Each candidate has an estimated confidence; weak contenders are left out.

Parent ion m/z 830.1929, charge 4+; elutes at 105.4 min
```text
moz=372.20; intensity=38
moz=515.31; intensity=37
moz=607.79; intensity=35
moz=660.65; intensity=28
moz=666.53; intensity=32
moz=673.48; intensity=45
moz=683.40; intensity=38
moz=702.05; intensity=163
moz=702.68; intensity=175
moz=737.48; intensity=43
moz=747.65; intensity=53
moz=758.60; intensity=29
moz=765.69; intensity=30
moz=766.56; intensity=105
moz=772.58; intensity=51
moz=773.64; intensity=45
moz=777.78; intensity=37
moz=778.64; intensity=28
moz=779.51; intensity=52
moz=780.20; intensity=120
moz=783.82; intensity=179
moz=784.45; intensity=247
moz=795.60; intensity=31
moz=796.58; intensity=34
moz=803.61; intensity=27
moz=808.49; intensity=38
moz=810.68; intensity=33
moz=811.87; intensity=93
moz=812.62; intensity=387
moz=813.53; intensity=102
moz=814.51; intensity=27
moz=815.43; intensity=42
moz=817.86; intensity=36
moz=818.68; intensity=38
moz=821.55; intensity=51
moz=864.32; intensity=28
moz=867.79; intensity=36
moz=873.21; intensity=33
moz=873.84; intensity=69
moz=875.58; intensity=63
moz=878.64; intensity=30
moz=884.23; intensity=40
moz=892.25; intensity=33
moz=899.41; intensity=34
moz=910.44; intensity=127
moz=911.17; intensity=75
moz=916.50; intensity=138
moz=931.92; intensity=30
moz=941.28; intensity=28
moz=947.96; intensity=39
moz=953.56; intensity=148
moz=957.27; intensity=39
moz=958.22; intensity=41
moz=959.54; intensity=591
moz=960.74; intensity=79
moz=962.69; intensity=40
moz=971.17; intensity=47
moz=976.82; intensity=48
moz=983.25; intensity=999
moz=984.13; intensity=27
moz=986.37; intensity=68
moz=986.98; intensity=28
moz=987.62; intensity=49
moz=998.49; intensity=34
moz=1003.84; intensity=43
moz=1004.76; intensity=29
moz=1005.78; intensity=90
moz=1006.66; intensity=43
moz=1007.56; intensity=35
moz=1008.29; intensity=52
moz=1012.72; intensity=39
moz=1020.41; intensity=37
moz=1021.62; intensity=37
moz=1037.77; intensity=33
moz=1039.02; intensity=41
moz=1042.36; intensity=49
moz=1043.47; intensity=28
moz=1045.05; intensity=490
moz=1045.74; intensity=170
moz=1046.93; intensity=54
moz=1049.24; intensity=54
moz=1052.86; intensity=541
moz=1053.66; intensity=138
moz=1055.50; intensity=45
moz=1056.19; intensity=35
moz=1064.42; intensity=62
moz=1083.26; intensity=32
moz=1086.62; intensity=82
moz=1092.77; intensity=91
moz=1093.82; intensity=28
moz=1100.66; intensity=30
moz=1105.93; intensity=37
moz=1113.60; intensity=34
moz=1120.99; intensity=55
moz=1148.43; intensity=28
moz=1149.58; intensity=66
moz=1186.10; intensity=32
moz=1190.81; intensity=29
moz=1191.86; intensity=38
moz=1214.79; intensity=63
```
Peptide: ANWAEQIAHGK[Label:13C(6)15N(2)]PSGIDTQTIVSGK[Label:13C(6)15N(2)]PVWFQK[Label:13C(6)15N(2)] [0.99]
Modified residues: a heavy SILAC label on K11, a heavy SILAC label on K24 and a heavy SILAC label on K30; Chemical formula: C132[13C]18H229N35[15N]6O43; Monoisotopic mass: 3316.7419 Da; Precursor error: +0.2 ppm; Bond coverage: 10 of 29; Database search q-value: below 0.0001; Protein's organism: Staphylococcus aureus; Stretches of unproven order: A1-N2, Q6-H9, G10-K11, P12-I20, G23-K24, P25-K30
Assigned peaks: 983.25 -> y27^3, 959.54 -> y26^3, 1052.86 -> y19^2, 1045.05 -> y28^3, 812.62 -> y6, 916.50 -> y25^3, 1092.77 -> y9, 1005.78 -> y8, 1214.79 -> b11, 1006.66 -> y8+i, 372.20 -> b3, 1191.86 -> y10, 1021.62 -> b9, 1093.82 -> y9+i

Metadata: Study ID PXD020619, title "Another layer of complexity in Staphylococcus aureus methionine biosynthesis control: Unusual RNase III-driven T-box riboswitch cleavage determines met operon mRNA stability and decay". Source organism: Staphylococcus aureus subsp. aureus str. Newman. The proteins underwent trypsin digestion. Acquired with CID fragmentation. Expect fragment mass errors of up to 0.5 m/z.